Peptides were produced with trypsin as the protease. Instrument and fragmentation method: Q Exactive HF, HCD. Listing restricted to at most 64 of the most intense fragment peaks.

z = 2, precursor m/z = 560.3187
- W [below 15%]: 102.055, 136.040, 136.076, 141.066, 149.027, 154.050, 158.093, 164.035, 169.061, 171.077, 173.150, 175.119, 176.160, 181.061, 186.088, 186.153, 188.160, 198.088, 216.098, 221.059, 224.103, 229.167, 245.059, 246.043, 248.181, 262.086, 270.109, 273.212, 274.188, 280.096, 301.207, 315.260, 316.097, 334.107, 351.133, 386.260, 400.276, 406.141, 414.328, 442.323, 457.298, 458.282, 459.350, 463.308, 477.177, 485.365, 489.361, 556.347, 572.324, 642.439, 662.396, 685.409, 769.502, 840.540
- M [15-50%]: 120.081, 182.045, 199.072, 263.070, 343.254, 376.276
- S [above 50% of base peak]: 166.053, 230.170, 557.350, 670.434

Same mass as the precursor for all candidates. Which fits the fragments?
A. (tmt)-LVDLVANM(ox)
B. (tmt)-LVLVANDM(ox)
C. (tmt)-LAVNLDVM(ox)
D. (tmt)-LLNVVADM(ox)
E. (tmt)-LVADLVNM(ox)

A - (tmt)-LVDLVANM(ox). Ion types: b and y; matched: 9 for A, 3 for B, 2 for C, 2 for D and 5 for E.

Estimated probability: 0.99
Fragment matches:
102.055 y1-CH4SO
158.093 int AN-CO
166.053 y1
186.088 int AN
216.098 y2-CH4SO
230.170 tag ion
262.086 y2-H2O
263.070 y2-NH3
280.096 y2
315.260 a1
334.107 y3-NH3
343.254 b1
351.133 y3
414.328 a2
442.323 b2
557.350 b3
642.439 a4
670.434 b4
769.502 b5
840.540 b6